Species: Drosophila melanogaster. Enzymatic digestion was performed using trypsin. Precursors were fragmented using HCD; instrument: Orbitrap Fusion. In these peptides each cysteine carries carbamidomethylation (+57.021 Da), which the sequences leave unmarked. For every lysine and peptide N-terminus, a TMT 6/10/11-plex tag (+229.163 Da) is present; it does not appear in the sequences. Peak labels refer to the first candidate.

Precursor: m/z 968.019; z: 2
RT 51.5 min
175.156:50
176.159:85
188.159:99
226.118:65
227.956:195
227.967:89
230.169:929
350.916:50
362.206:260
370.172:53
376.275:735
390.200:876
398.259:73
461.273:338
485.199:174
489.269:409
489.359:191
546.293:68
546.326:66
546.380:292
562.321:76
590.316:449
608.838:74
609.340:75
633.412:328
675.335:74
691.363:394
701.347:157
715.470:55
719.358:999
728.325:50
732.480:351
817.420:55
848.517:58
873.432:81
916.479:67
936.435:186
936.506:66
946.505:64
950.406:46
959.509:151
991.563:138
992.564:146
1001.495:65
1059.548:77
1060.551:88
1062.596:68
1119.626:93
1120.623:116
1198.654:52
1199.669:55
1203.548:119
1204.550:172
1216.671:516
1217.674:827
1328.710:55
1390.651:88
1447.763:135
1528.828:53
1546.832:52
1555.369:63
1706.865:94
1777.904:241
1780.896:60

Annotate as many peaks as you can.
y1+ +K 376.275, y2+ +I 489.359, y3+ +G 546.380, y4+ +S 633.412, y5+ +V 732.480, y8+ +GSD 991.563, y9+ +A 1062.596, y10+ +G 1119.626, y11+ +P 1216.671, y11++ 608.838, b1+ +C 390.200, b2+ +V 489.269, b3+ +T 590.316, b4+ +E 719.358, b6+ +PG 873.432, b8+ +AG 1001.495, b10+ +SD 1203.548, y11-H2O+ 1198.654, b4-H2O+ 701.347, a1+ 362.206, a2+ 461.273, a3+ 562.321, a4+ 691.363, parent-NH3++ 959.509, PGA internal 226.118, PGAGS internal 370.172, PGAGSD internal 485.199, whole tag 230.169, y11++ M+1 609.340, y8+ M+1 992.564, y10+ M+1 1120.623, b10+ M+1 1204.550

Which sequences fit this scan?
#1 CVTEPGAGSDVSGIK (99%)

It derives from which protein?
Medium-chain specific acyl-CoA dehydrogenase, mitochondrial (Mcad, Q9VSA3), residues 155 to 169.